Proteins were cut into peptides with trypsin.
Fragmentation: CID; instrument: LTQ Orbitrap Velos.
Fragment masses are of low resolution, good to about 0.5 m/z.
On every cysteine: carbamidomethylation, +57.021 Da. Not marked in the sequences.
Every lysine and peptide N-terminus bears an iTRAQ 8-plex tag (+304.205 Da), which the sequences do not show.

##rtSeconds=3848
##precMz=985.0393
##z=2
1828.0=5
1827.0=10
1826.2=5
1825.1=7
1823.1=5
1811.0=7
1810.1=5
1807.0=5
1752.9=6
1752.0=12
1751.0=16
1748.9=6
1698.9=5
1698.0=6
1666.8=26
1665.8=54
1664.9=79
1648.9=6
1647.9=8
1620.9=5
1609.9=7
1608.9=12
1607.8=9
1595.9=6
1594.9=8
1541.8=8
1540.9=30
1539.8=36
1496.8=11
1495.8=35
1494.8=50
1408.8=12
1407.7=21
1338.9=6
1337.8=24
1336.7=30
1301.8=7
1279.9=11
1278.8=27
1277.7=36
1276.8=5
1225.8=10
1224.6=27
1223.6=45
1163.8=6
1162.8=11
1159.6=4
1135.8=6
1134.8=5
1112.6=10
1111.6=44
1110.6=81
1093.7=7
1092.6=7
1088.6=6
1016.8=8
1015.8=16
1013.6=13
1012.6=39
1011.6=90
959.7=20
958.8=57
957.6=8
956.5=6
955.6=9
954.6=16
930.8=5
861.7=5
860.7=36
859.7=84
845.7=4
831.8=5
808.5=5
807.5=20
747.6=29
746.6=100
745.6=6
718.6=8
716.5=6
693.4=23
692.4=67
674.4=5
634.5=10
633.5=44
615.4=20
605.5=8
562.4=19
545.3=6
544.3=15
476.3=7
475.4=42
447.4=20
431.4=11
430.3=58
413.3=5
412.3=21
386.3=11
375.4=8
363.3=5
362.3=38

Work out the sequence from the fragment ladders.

In neutral form, the 2+ precursor at m/z 985.0393 has a mass of 1968.064 Da.

y ladder (C-terminus first), start = water + proton (19.018):
y(n) 430.3: +411.3 = unidentified residues
y(n) 545.3: +115.0 = D
y(n) 692.4: +147.1 = F
y(n) 807.5: +115.1 = D
y(n) 954.6: +147.1 = F
y(n) 1011.6: +57.0 = G
y(n) 1110.6: +99.0 = V
y(n) 1223.6: +113.0 = L/I
y(n) 1336.7: +113.1 = L/I
y(n) 1407.7: +71.0 = A
y(n) 1494.8: +87.1 = S
y(n) 1607.8: +113.0 = L/I
The last y ion falls 361.3 short of MH+, which corresponds to G with the terminal +304.21

Starting from a proton (1.007), the b series reads from the N-terminus:
b1 362.3: +361.3 = G with the terminal +304.21
b2 475.4: +113.1 = L/I
b3 562.4: +87.0 = S
b4 633.5: +71.1 = A
b5 746.6: +113.1 = L/I
b6 859.7: +113.1 = L/I
b7 958.8: +99.1 = V
b8 1015.8: +57.0 = G
b9 1162.8: +147.0 = F
b10 1277.7: +114.9 = D
b12 1539.8: +262.1 = perhaps D + F, or D + M(+15.99), or M + M, or V + Y (order unknown)
b14 1698.0: +158.2 = perhaps A + S, or G + T (order unknown)
What remains between the final b ion and the whole peptide (MH+, less water)? 253.1 = perhaps P + R (order unknown)

What the steps support is GLSALLVGFDFD(158.2 Da)(253.1 Da); they leave the rest open. L = Leu or Ile.

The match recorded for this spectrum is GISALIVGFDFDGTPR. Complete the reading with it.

- GT: calculated 158.069, observed 158.2
- PR: calculated 253.154, observed 253.1
The peptide's calculated mass is 1968.062 Da.

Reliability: very high, 99%
Fragment annotation: 746.6 [b5], 1011.6 [y9], 859.7 [b6], 1110.6 [y10], 692.4 [y6], 430.3 [y4], 958.8 [b7], 1494.8 [y14], 1223.6 [y11], 633.5 [b4], 1111.6 [y10+i], 475.4 [b2], 1012.6 [y9+i], 362.3 [b1], 860.7 [b6+i], 1539.8 [b12], 1277.7 [b10], 1495.8 [y14+i], 1336.7 [y12], 1540.9 [b12+i], 747.6 [b5+i], 1224.6 [y11+i], 1278.8 [b10+i], 1337.8 [y12+i], 693.4 [y6+i], 412.3 [y4-H2O], 1407.7 [y13], 959.7 [b7+i], 447.4 [a2], 807.5 [y7], 615.4 [b4-H2O], 562.4 [b3], 1015.8 [b8], 954.6 [y8], 544.3 [b3-H2O], 1408.8 [y13+i], 431.4 [y4+i], 1162.8 [b9], 634.5 [b4+i], 1607.8 [y15], 955.6 [y8+i], 605.5 [a4], 1016.8 [b8+i], 718.6 [a5], 1092.6 [y10-H2O], 476.3 [b2+i], 545.3 [y5], 1163.8 [b9+i], 1698.0 [b14], 1698.9 [b14+i], 808.5 [y7+i], 831.8 [a6], 674.4 [y6-H2O], 363.3 [b1+i], 930.8 [a7], 1134.8 [a9]